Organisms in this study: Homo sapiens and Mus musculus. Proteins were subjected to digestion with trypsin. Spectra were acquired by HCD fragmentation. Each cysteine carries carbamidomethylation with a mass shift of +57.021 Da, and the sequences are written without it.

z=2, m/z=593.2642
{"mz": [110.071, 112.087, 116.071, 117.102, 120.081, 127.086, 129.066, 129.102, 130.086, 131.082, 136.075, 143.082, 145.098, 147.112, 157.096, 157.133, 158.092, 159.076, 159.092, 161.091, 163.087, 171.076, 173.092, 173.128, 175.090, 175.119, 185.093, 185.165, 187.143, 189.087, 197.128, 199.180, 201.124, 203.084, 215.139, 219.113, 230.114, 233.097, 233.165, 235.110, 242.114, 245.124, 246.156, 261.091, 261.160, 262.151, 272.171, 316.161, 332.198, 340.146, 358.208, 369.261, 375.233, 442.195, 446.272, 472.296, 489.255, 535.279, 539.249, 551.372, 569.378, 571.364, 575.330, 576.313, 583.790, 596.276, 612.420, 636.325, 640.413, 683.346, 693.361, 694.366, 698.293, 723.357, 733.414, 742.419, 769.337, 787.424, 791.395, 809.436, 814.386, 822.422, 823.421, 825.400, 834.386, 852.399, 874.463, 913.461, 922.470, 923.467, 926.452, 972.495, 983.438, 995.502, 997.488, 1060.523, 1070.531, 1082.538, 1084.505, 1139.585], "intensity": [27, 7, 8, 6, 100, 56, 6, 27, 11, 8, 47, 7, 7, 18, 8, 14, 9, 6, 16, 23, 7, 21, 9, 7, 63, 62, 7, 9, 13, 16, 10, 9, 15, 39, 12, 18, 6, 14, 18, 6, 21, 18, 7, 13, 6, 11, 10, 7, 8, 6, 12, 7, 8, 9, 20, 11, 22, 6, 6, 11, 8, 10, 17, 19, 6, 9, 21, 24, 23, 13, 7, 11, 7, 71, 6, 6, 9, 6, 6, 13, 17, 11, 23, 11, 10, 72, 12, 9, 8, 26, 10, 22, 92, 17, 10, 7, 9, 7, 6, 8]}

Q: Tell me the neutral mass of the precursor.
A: 1184.514 Da; that is (m/z − 1.00728) times 2.

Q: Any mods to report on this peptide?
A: No.

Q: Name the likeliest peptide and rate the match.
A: AMMESFGWAR [very high]

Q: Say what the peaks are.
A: imm. R-NH3 (112.087), imm. F (120.081), y1-NH3 (158.092), imm. W (159.092), a2 (175.090), y1 (175.119), b2 (203.084), y2 (246.156), y4 (489.255), y5 (636.325), y6 (723.357), y7-H2O (834.386), y7 (852.399), y8 (983.438)

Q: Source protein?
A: (Lyso)-N-acylphosphatidylethanolamine lipase (ABHD4, Q8TB40, Homo sapiens), residues 258 to 267 (other genes whose proteins hold it: 1).

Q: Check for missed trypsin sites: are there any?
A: Missed sites: 0.

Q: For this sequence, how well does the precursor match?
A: m/z calculated: 593.2626. Resulting error: +2.7 ppm.

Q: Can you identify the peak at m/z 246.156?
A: What appears at m/z 246.156 is y2, namely the last 2 residues (AR), charge 1+.